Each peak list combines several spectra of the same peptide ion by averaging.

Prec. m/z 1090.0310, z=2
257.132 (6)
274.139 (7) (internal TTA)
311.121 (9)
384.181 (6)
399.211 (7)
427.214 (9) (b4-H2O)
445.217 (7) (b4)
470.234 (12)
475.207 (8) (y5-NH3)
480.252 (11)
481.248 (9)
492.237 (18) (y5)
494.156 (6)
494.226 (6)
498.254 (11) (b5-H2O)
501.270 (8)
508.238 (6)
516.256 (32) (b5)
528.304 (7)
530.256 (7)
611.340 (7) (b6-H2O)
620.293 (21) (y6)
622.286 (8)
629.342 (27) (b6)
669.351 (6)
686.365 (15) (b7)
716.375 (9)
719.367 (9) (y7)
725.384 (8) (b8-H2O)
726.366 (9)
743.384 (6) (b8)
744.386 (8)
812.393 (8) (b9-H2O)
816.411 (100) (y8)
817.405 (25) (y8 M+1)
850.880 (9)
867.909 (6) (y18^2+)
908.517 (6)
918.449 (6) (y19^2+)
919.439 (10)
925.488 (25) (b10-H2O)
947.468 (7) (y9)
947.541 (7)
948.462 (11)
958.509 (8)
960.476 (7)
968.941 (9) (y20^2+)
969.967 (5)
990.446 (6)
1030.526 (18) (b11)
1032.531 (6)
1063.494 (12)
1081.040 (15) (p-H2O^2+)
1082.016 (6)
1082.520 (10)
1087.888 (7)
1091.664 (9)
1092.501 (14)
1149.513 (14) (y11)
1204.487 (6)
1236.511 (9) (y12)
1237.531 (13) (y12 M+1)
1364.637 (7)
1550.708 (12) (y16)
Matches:
* EITTALGGSLSSDMPVQGSSNK (99%)
Modified residues: none
Share of listed intensity explained: 61%
Backbone bonds with an ion: 14 of 21

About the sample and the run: The analysed material came from Zea mays. Which fragmentation method? CID.